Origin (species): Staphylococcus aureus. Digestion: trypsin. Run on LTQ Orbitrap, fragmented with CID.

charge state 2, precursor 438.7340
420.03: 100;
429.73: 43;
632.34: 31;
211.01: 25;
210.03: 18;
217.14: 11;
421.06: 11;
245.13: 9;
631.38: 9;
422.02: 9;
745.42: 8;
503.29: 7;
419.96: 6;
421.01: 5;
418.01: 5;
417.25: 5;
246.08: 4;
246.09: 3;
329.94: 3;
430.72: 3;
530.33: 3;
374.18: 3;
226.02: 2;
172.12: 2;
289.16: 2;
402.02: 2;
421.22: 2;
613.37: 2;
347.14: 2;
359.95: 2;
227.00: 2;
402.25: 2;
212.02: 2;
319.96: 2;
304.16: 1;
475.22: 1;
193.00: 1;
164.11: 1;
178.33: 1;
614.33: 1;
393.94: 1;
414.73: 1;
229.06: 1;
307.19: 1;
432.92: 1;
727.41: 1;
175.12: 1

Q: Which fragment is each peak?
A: 175.12 y1, 289.16 y2, 402.25 y3, 503.29 y4, 632.34 y5, 745.42 y6, 245.13 b2, 374.18 b3, 475.22 b4, 614.33 y5-H2O, 727.41 y6-H2O, 217.14 a2, 429.73 p-H2O++

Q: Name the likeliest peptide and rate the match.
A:
1. MLETLNR | very high

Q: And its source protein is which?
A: Aspartate-semialdehyde dehydrogenase (asd, A0A898CQY6), residues 17 to 23 (other genes whose proteins hold it: 1).

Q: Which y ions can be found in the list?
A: y1, y2, y3, y4, y5 and y6.